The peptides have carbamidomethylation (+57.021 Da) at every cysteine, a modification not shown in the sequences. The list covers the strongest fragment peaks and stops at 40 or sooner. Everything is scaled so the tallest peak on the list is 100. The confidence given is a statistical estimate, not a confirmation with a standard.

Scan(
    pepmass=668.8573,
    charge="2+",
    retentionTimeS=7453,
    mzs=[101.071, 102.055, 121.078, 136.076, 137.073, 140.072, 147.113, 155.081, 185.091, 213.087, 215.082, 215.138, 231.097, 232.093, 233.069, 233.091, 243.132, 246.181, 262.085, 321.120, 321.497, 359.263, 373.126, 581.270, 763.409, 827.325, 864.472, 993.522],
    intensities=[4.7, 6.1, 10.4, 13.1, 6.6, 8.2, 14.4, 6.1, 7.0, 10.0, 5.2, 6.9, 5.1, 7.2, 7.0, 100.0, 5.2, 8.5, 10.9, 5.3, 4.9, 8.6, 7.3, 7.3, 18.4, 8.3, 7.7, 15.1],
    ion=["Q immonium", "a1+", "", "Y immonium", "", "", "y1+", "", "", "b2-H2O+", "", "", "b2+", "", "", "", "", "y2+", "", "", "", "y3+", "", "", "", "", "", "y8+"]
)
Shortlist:
  ETLEDQYVIVK - confident
Elemental formula: C60H97N13O21
Theoretical neutral mass: 1335.6922 Da
Error: +5.9 ppm
Explained intensity: 26%
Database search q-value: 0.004
Order not shown by the fragments: E1-T2, E4-V8

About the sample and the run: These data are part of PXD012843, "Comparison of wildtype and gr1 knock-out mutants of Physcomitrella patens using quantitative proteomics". The sample under study is from Physcomitrium patens. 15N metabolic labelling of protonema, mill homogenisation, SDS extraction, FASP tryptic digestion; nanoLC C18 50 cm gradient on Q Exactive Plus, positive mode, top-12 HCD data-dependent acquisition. Sample details: material: protonema; treatment: low light; mixed genotypes: wild type background (plastid roGFP2 sensor line) and gr1 knockout. Proteins were proteolysed with trypsin. These are HCD spectra.